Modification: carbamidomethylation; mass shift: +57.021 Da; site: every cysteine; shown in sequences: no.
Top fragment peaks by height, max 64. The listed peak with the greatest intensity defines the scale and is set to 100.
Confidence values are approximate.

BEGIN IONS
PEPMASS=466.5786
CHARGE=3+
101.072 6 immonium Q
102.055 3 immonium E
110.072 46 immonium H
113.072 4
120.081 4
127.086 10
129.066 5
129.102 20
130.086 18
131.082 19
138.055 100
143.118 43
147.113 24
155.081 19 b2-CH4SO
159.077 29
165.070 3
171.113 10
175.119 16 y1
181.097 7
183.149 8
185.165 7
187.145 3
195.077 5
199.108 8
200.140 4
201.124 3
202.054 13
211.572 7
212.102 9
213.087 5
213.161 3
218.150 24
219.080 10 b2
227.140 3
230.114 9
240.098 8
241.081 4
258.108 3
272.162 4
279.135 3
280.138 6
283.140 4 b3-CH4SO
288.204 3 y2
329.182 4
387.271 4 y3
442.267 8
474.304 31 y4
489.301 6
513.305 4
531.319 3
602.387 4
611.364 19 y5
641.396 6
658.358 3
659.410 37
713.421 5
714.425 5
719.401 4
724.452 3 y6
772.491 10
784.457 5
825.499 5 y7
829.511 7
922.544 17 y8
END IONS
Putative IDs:
#1 AM(+15.99)QEPTLHSVIR (high, 99%)
Molecular formula: C59H100N18O19S
Monoisotopic mass: 1396.7133 Da
Explained intensity: 25%
Bond coverage: 9 of 11
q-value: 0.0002
Source protein: 3-hydroxyacyl-CoA dehydrogenase (H16_A1526, Q0KBG3)
Protein's organism: Cupriavidus necator
Order not fixed by the main ion series: A1-M2, Q3-E4

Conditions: Sample from Cupriavidus necator H16. Experimental condition: strain: Re2058/pCB113 (derived from H16); material: promoter pull-down eluate from crude protein extract; medium: mineral salts medium with canola oil and urea; treatment: promoter DNA pull-down. Digestion was done with trypsin. Recorded on Q Exactive HF. The peak lists were processed by MaxQuant, which moves fragments of known charge to their 1+ m/z.